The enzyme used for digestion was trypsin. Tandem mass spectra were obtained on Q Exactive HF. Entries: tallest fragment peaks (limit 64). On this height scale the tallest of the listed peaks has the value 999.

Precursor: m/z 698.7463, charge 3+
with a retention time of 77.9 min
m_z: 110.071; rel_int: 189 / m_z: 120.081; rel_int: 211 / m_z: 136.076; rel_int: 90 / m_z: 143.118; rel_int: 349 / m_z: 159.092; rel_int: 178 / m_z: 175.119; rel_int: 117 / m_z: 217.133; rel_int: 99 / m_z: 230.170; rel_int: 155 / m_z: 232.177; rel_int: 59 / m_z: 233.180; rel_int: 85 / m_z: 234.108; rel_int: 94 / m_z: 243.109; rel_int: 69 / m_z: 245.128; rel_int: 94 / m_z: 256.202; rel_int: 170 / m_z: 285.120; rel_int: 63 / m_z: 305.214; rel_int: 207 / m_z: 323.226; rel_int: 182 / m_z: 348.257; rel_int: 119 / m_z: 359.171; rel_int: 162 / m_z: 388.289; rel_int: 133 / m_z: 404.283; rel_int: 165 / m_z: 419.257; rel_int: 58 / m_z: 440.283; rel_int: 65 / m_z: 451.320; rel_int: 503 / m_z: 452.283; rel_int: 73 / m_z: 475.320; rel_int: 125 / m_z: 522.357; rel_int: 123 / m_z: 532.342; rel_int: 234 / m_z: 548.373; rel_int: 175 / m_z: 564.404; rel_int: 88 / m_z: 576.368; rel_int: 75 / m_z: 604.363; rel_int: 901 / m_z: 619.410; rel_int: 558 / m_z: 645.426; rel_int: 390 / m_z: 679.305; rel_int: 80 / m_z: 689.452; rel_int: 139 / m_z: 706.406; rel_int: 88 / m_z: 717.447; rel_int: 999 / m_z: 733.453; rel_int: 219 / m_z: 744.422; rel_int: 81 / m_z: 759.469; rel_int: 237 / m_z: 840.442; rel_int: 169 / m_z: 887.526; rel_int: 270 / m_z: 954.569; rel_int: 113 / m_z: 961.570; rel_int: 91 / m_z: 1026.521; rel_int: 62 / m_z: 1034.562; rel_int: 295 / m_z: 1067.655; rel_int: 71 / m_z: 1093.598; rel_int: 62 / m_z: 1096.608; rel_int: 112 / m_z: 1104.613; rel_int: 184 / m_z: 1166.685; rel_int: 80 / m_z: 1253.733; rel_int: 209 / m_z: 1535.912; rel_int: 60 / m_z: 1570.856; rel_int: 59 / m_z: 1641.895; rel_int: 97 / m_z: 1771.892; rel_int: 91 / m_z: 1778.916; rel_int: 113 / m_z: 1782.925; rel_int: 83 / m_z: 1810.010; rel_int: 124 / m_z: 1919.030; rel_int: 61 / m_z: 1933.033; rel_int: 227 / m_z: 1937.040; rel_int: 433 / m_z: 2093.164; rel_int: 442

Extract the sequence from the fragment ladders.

The precursor at m/z 698.7463, charge 3+, has a neutral mass of 2093.217 Da.

The y-ion series, read from the C-terminus, with a start of 19.018 (water plus a proton):
y1 451.320: +432.302 = K(+304.21)
y2 522.357: +71.037 = A
y3 619.410: +97.053 = P
y4 733.453: +114.043 = N
Remainder from the last y ion to MH+: 1360.77 = a gap, not read here

b series | from N-terminus | start H+ (1.007):
b1 419.257: +418.250 = N with the terminal +304.21
b2 532.342: +113.085 = L/I
b3 645.426: +113.084 = L/I
b4 759.469: +114.043 = N
b5 887.526: +128.057 = Q
b6 1034.562: +147.036 = M(+15.99)

Between the cleavages of b 1034.562 and y 733.453, by the precursor mass: 327.22 = a gap, not read here

So far the sequence reads (tmtpro)-NLLNQM(ox)<327.22>NPAK(tmtpro), with masses in place of the unread parts. Any L could be I.

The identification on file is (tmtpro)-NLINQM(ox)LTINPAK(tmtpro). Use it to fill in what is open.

327.22 Da is LTI, whose residues add up to 327.216.
Whole peptide: calculated 2093.216 Da, measured 2093.217.

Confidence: almost certain
Matched peaks:
305.214	intact tag
419.257	b1
451.320	y1
522.357	y2
532.342	b2
619.410	y3
645.426	b3
733.453	y4
759.469	b4
887.526	b5
1034.562	b6